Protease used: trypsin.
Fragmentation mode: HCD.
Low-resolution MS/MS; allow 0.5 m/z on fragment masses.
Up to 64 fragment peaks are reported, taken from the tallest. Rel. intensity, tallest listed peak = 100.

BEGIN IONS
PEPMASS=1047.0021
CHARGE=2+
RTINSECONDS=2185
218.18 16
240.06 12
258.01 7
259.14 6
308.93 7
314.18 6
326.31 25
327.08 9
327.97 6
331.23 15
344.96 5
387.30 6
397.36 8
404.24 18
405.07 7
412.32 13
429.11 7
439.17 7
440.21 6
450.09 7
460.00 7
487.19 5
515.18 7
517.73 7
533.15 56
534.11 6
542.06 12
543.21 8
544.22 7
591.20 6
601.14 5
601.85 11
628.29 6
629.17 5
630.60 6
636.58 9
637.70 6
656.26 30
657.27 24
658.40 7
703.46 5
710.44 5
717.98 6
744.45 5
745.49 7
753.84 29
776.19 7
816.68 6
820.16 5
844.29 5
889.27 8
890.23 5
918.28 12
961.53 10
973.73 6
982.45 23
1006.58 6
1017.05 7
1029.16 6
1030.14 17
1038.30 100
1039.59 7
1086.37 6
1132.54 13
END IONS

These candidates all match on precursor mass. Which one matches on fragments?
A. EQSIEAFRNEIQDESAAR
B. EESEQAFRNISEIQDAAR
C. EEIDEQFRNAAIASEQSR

A: EQSIEAFRNEIQDESAAR.

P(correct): 99%
Ions assigned:
b2-18	240.06
y4-17	387.30
y4	404.24
y5-18	515.18
y5	533.15
y5 isotope	534.11
y13^2+	753.84
b8	961.53
y17^2+	982.45
precursor-18^2+	1038.30
y10	1132.54